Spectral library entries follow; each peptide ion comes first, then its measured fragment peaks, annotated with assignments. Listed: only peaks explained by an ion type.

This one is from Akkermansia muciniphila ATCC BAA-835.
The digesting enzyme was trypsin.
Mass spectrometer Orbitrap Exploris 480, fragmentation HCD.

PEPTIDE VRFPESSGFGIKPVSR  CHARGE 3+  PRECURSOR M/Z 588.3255
120.081(31) "b2-NH3 2+"
175.119(7) "y1"
197.128(2) "int. PV"
229.639(4) "y4 2+"
239.150(7) "b2-NH3"
242.186(2) "int. IK"
245.125(2) "y2-NH3"
256.176(4) "b2"
285.174(3) "y5-NH3 2+"
293.687(9) "y5 2+"
361.222(2) "y3"
378.740(9) "y7 2+"
403.246(4) "b3"
421.711(3) "b8-H2O 2+"
430.716(4) "b8 2+"
440.264(2) "y4-H2O"
441.246(4) "y4-NH3"
452.274(7) "y8 2+"
458.272(100) "y4"
480.785(5) "y9 2+"
524.306(3) "y10 2+"
532.762(5) "b10 2+"
567.817(4) "y11 2+"
569.340(2) "y5-NH3"
582.322(11) "parent-H2O 3+"
586.367(39) "y5"
629.340(8) "b5"
680.864(8) "y13 2+"
698.365(3) "b6-H2O"
699.455(9) "y6"
716.372(5) "b6"
739.446(2) "y7-NH3"
754.399(7) "y14 2+"
756.472(30) "y7"
775.406(2) "a7"
803.406(5) "b7"
832.433(4) "a8"
860.426(39) "b8"
903.542(5) "y8"
960.564(4) "y9"
979.499(7) "a9"
1007.495(9) "b9"
1036.522(4) "a10"
1047.588(2) "y10"
1064.516(36) "b10"
1134.622(2) "y11"
1149.604(23) "a11"
1177.600(22) "b11"
Confidence: 99%